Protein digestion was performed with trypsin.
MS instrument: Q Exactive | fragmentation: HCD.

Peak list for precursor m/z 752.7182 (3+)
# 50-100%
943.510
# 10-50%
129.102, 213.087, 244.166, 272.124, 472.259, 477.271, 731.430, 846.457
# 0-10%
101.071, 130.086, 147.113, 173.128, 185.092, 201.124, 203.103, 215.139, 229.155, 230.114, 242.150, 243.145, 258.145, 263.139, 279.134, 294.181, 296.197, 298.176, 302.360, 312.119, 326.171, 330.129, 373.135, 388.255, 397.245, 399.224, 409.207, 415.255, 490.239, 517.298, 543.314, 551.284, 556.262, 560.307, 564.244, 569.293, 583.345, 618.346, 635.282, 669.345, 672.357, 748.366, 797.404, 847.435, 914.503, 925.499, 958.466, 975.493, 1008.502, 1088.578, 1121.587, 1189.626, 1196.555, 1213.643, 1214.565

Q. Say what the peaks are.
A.
147.113 → y(1)
388.255 → y(3)
517.298 → y(4)
618.346 → y(5)
731.430 → y(6)
846.457 → y(7)
943.510 → y(8)
472.259 → y(8)^2
1213.643 → y(12)
201.124 → b(2)
415.255 → b(4)
543.314 → b(5)
672.357 → b(6)
1214.565 → b(12)
129.102 → y(1)-H2O
130.086 → y(1)-NH3
258.145 → y(2)-NH3
925.499 → y(8)-H2O
296.197 → b(3)-H2O
397.245 → b(4)-H2O
1196.555 → b(12)-H2O
173.128 → a(2)
185.092 → internal PD-CO
213.087 → internal PD
215.139 → internal IT
230.114 → internal TQ
242.150 → internal LQ
326.171 → internal PDL
373.135 → internal QED
556.262 → internal PDLTE
669.345 → internal PDLTEL
101.071 → immonium Q

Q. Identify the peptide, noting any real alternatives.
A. LSITQEDQQGGGVPDLTELQK [firm]

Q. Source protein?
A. Protein BatD (JBK99_14040, A0AAN5Q5C9), residues 41 to 61; the same sequence is also encoded elsewhere (other genes: 4).